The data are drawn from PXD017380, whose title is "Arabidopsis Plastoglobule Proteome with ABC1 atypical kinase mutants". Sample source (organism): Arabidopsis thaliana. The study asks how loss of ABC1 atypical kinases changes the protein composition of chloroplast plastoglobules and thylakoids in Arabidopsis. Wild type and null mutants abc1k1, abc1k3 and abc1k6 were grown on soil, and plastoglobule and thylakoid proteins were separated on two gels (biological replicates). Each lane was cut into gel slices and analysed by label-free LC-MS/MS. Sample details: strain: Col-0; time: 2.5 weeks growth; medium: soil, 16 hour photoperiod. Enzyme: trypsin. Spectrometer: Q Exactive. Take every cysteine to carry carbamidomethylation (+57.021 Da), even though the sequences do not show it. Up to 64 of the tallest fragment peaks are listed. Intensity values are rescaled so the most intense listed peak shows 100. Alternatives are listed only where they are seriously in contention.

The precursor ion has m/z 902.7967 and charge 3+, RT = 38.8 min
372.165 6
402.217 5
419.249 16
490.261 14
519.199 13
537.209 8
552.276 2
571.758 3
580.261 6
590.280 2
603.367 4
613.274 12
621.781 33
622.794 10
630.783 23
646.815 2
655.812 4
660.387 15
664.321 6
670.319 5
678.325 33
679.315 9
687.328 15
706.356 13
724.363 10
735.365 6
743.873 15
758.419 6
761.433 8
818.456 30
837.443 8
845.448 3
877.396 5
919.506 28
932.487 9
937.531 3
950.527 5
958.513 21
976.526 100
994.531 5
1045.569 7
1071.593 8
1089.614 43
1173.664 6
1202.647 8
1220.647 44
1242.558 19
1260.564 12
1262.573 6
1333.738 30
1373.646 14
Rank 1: EM(+15.99)LM(+15.99)PKDPNATIIMLGTGTGIAPFR - 0.99
PTMs: oxidation on M2 and oxidation on M4; Intensity explained: 79%; Order taken from the database: E1-M4, P5-D7, P8-A10, I21-A22, P23-R25
Peak labels: b3-18 at 372.165; y3-17 at 402.217; y3 at 419.249; b4-18 at 519.199; b4 at 537.209; b10^2+ at 580.261; y5 at 603.367; b11-18^2+ at 621.781; b11^2+ at 630.783; y6 at 660.387; b12-18^2+ at 678.325; b12^2+ at 687.328; b13-17^2+ at 735.365; b13^2+ at 743.873; y7 at 761.433; y8 at 818.456; b7 at 877.396; y9 at 919.506; y10-18 at 958.513; y10 at 976.526; y11-18 at 1071.593; y11 at 1089.614; y12-18 at 1202.647; y12 at 1220.647; b11-18 at 1242.558; b11 at 1260.564; y13 at 1333.738; b12 at 1373.646